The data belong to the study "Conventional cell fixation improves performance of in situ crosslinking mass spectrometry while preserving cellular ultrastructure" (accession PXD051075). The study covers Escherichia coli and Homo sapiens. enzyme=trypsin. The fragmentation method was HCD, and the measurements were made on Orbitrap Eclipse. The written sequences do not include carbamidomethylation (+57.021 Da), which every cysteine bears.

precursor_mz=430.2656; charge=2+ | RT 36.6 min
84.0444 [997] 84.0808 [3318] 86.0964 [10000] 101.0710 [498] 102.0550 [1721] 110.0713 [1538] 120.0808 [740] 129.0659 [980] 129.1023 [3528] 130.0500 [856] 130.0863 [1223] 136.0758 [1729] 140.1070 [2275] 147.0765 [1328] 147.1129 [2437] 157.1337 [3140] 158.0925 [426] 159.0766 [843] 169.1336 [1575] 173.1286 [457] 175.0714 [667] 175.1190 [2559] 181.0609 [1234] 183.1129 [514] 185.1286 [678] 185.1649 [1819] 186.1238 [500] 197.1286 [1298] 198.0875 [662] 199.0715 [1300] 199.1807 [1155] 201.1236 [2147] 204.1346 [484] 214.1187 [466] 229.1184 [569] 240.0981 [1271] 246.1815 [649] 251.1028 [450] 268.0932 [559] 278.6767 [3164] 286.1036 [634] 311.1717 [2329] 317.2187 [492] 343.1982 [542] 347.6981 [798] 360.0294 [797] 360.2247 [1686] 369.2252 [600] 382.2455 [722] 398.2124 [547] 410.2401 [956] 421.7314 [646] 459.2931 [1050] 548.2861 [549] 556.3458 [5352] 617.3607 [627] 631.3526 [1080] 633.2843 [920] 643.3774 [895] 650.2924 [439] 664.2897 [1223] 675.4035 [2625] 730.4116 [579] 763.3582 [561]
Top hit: ALSSK[Propionyl]GLK, probability 25%
Measured neutral mass: 858.517 Da
Marked peaks:
84.0444 [997](none) 84.0808 [3318](K-NH3 immonium) 86.0964 [10000](L/I immonium) 101.0710 [498](none) 102.0550 [1721](none) 110.0713 [1538](none) 120.0808 [740](none) 129.0659 [980](none) 129.1023 [3528](y1-H2O) 130.0500 [856](none) 130.0863 [1223](y1-NH3) 136.0758 [1729](none) 140.1070 [2275](none) 147.0765 [1328](none) 147.1129 [2437](y1) 157.1337 [3140](a2) 158.0925 [426](none) 159.0766 [843](none) 169.1336 [1575](none) 173.1286 [457](none) 175.0714 [667](none) 175.1190 [2559](none) 181.0609 [1234](none) 183.1129 [514](none) 185.1286 [678](b2) 185.1649 [1819](none) 186.1238 [500](none) 197.1286 [1298](none) 198.0875 [662](none) 199.0715 [1300](none) 199.1807 [1155](none) 201.1236 [2147](none) 204.1346 [484](none) 214.1187 [466](none) 229.1184 [569](none) 240.0981 [1271](none) 246.1815 [649](none) 251.1028 [450](none) 268.0932 [559](none) 278.6767 [3164](none) 286.1036 [634](none) 311.1717 [2329](none) 317.2187 [492](y3) 343.1982 [542](none) 347.6981 [798](none) 360.0294 [797](none) 360.2247 [1686](none) 369.2252 [600](none) 382.2455 [722](none) 398.2124 [547](none) 410.2401 [956](none) 421.7314 [646](none) 459.2931 [1050](none) 548.2861 [549](none) 556.3458 [5352](none) 617.3607 [627](none) 631.3526 [1080](none) 633.2843 [920](none) 643.3774 [895](none) 650.2924 [439](none) 664.2897 [1223](none) 675.4035 [2625](y6) 730.4116 [579](none) 763.3582 [561](none)